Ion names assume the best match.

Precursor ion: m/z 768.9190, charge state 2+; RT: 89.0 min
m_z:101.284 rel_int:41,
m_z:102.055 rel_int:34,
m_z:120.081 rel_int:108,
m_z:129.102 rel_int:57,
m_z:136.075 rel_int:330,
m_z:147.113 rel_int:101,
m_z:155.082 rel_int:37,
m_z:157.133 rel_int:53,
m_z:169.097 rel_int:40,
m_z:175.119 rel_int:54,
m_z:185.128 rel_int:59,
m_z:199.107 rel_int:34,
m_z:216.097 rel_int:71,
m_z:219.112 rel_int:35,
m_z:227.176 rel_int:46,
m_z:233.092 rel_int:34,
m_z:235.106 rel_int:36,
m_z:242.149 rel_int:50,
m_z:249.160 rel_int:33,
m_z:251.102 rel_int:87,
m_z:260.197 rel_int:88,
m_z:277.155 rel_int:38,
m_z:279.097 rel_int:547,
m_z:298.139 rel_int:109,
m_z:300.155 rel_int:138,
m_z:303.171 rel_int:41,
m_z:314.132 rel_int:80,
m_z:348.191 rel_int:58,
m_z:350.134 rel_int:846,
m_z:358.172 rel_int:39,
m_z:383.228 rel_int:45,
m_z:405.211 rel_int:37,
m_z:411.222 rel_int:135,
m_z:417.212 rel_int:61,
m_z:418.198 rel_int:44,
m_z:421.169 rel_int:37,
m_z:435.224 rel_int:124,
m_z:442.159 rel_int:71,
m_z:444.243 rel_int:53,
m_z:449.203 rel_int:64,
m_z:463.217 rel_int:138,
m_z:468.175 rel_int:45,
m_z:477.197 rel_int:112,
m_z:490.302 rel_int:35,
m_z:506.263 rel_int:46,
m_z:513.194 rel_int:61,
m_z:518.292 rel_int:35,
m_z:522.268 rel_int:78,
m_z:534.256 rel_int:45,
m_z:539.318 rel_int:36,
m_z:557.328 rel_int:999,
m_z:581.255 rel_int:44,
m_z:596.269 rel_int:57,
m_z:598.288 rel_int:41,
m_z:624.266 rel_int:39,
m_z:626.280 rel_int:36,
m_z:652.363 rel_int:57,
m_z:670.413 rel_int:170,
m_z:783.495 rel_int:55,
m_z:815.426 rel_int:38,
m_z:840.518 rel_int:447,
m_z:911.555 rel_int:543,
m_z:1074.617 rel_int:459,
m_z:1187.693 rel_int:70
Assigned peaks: y(1) +K (147.113), y(2) +L (260.197), y(5) +PAE (557.328), y(6) +I (670.413), y(7) +L (783.495), y(8) +G (840.518), y(9) +A (911.555), y(10) +Y (1074.617), y(11) +L (1187.693), b(2) +YD (279.097), b(3) +A (350.134), b(4) +L (463.217), b(5) +Y (626.280), y(1)-H2O (129.102), y(5)-H2O (539.318), a(2) (251.102), a(4) (435.224), a(5) (598.288), int AL-CO (157.133), int PA (169.097), int AL (185.128), int LI (227.176), int YA (235.106), int AGL (242.149), int LY-CO (249.160), int LY (277.155), int PAE (298.139), int DAL (300.155), int ALY (348.191), int LYAG (405.211), int IPAE (411.222), Imm-E (102.055), Imm-Y (136.075)
Sequence: YDALYAGLIPAELK
Match probability: 99%
Other candidates: none in contention
Precursor mass error: -0.1 ppm
Share of listed intensity explained: 79%
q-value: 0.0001
Observed mass: 1535.823 Da
Order not fixed by the main ion series: Y1-D2, P10-E12

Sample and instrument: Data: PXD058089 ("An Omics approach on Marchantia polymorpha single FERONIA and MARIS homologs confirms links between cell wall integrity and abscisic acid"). Species of origin: Marchantia polymorpha. Proteolysis was carried out with trypsin. Peptides were fragmented with HCD and the spectra were recorded on Q Exactive Plus.